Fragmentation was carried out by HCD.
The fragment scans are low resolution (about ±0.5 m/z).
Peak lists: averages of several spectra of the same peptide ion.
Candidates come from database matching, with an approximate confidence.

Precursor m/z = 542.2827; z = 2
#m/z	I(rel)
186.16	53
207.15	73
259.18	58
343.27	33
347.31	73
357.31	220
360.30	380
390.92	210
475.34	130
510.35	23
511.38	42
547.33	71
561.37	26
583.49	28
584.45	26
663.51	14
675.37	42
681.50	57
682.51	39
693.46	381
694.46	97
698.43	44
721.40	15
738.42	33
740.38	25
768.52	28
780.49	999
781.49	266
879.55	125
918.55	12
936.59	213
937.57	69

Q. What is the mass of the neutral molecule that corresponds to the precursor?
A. The neutral mass is 1082.551 Da, from (m/z − 1.00728) × 2.

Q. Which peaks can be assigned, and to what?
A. y3 (360.30) | y4 (475.34) | y6 (693.46) | y6(2+) (347.31) | y7 (780.49) | y7(2+) (390.92) | y8 (879.55) | y9 (936.59) | y3-17 (343.27) | y6-18 (675.37) | y9-18 (918.55) | a5 (510.35) | y6 13C (694.46) | y9 13C (937.57)

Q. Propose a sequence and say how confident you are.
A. FGVSFADGKR, 0.99

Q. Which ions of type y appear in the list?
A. y3, y4, y6, y7, y8 and y9.

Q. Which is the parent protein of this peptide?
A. IN2-2 protein (IN2-2, P49249), residues 91 to 100.